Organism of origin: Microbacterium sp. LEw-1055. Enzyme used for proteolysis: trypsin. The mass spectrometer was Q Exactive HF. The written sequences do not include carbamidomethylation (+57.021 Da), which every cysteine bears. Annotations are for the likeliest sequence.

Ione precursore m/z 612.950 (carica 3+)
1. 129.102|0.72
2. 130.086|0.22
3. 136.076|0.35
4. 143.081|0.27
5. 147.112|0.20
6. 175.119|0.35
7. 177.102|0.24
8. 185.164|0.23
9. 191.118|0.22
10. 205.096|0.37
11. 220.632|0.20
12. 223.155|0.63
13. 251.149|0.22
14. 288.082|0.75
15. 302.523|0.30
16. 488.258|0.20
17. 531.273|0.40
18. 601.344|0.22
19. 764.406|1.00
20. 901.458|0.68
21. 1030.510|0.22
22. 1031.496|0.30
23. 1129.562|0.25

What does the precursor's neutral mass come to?
Subtract 1.00728 from the m/z and multiply the result by 3: 1835.828 Da.

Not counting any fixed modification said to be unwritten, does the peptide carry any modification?
No, none.

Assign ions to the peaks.
175.119 -> y1 +R, 488.258 -> y4 +NQA, 601.344 -> y5 +L, 764.406 -> y6 +Y, 901.458 -> y7 +H, 1030.510 -> y8 +E, 1129.562 -> y9 +V, 143.081 -> b2 +AA, 177.102 -> int FG-CO, 205.096 -> int FG, 288.082 -> int GDD, 136.076 -> imm Y

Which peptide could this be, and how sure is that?
#1 AAFGDDMVEHYLNQAR: very strong, 99%

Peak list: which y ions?
y1, y4, y5, y6, y7, y8 and y9.

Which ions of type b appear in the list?
b2.

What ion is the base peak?
It is y6 at m/z 764.406: the last 6 residues (YLNQAR), charge 1+.